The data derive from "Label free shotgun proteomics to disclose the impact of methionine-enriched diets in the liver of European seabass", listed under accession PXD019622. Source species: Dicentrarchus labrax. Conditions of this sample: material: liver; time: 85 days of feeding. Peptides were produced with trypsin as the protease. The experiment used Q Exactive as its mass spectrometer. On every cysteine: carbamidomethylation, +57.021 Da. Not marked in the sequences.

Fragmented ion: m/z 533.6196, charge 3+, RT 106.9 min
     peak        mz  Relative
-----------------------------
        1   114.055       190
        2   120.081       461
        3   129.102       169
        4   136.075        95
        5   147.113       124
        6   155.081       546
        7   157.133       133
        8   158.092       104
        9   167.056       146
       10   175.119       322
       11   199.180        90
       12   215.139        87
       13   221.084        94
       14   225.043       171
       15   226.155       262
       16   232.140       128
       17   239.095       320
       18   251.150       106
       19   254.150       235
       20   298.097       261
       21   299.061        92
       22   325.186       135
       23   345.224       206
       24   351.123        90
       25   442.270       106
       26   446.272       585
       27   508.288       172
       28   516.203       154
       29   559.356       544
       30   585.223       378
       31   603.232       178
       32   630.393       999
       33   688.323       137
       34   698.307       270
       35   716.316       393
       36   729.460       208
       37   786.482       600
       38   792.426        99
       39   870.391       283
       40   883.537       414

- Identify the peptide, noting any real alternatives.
  HCAFSLPGVALTLGR (99%)

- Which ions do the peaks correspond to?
  y1 +R	175.119
y2 +G	232.140
y3 +L	345.224
y4 +T	446.272
y5 +L	559.356
y6 +A	630.393
y7 +V	729.460
y8 +G	786.482
y9 +P	883.537
y9^2+	442.270
b2 +HC	298.097
b4 +AF	516.203
b5 +S	603.232
b6 +L	716.316
b8 +PG	870.391
y1-NH3	158.092
b3-H2O	351.123
b5-H2O	585.223
b6-H2O	698.307
a6	688.323
PG internal	155.081
LT internal	215.139
PGV internal	254.150
PGVA internal	325.186
Imm-F	120.081

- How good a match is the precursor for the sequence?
  A theoretical m/z of 533.6206 puts the error at -1.8 ppm.

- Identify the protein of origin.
  Serine/threonine-protein phosphatase 4 regulatory subunit 1-like (PPP4R1L, E6ZF25), residues 702 to 716 (not unique: other genes encoding it, 1).

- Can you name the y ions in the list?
  y1, y2, y3, y4, y5, y6, y7, y8 and y9.

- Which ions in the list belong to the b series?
  b2, b4, b5, b6 and b8.